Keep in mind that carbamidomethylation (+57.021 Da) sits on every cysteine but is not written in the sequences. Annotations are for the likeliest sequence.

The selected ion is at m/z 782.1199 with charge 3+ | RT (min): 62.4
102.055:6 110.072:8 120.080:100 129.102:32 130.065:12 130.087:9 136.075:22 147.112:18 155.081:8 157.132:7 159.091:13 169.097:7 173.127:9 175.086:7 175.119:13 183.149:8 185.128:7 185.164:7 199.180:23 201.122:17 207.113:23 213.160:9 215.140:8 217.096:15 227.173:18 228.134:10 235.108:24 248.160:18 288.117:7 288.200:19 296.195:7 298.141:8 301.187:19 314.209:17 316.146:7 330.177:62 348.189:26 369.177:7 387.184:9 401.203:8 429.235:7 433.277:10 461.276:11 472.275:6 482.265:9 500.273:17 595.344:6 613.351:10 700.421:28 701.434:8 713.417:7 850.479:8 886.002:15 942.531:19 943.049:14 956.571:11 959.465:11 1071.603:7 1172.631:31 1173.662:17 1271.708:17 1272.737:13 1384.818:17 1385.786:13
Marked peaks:
* 147.112 = y1
* 248.160 = y2
* 700.421 = y6
* 956.571 = y8
* 1071.603 = y9
* 1172.631 = y10
* 1271.708 = y11
* 1384.818 = y12
* 850.479 = y15(2+)
* 886.002 = y16(2+)
* 942.531 = y17(2+)
* 235.108 = b2
* 348.189 = b3
* 461.276 = b4
* 129.102 = y1-18
* 130.087 = y1-17
* 217.096 = b2-18
* 330.177 = b3-18
* 207.113 = a2
* 433.277 = a4
* 157.132 = internal-LA-28
* 173.127 = internal-SL-28
* 185.128 = internal-LA
* 185.164 = internal-VL-28
* 199.180 = internal-LL-28
* 201.122 = internal-SL
* 213.160 = internal-VL
* 215.140 = internal-LT
* 227.173 = internal-LL
* 288.117 = internal-ADT
* 296.195 = internal-SLL-18
* 314.209 = internal-SLL
* 387.184 = internal-ADTV
* 401.203 = internal-LADT
* 429.235 = internal-DTVL
* 102.055 = Imm-E
* 120.080 = Imm-F
Proposed peptide: FSLLLADTVLVTDQKPELLTK 99%
Monoisotopic mass: 2343.3301 Da | Precursor error: +3.3 ppm | Share of listed intensity explained: 69% | Bonds covered: 13 of 20 | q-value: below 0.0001 | Measured neutral mass: 2343.338 Da | Stretches of unproven order: F1-S2, D7-V9, Q14-K15, P16-L19

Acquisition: The sample derives from Arabidopsis thaliana. Experimental condition: strain: Col-0; material: seedling nuclei; time: 15-day-old seedlings; medium: MS medium with 1% sucrose; extract: nuclear protein extract. Digested with trypsin. Spectra were acquired on Q Exactive Plus.